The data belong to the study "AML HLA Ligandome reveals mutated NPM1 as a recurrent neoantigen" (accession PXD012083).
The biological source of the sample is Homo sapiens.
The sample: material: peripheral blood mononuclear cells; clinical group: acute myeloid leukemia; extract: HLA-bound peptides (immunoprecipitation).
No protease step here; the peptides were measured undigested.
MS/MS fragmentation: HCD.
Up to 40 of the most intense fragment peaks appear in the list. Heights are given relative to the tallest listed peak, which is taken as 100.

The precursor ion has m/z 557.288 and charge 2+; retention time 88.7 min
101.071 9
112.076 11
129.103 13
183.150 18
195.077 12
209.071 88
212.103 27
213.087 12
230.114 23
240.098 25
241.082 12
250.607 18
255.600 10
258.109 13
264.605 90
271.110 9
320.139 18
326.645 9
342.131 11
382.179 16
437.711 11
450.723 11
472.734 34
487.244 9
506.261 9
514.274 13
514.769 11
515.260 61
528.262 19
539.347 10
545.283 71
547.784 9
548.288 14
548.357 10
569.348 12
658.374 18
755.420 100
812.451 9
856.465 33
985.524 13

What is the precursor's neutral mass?
1112.561 Da, the result of (m/z minus 1.00728) times 2.

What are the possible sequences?
  QETPLPRSW, probability 99%

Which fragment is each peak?
* 545.283 = y4
* 658.374 = y5 +L
* 755.420 = y6 +P
* 856.465 = y7 +T
* 985.524 = y8 +E
* 258.109 = b2 +QE
* 528.262 = y4-NH3
* 240.098 = b2-H2O
* 241.082 = b2-NH3
* 342.131 = b3-NH3
* 101.071 = a1
* 230.114 = a2
* 548.288 = parent-H2O 2+

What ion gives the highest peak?
What appears at m/z 755.420 is y6, namely the last 6 residues (PLPRSW), charge 1+.

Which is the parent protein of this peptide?
Ran-binding protein 10 (RANBP10, Q6VN20), residues 49 to 57; the same sequence is also encoded elsewhere (other genes: 1).

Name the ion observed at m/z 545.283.
The signal at m/z 545.283 corresponds to y4, namely the last 4 residues (PRSW), charge 1+.

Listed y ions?
y4, y5, y6, y7 and y8.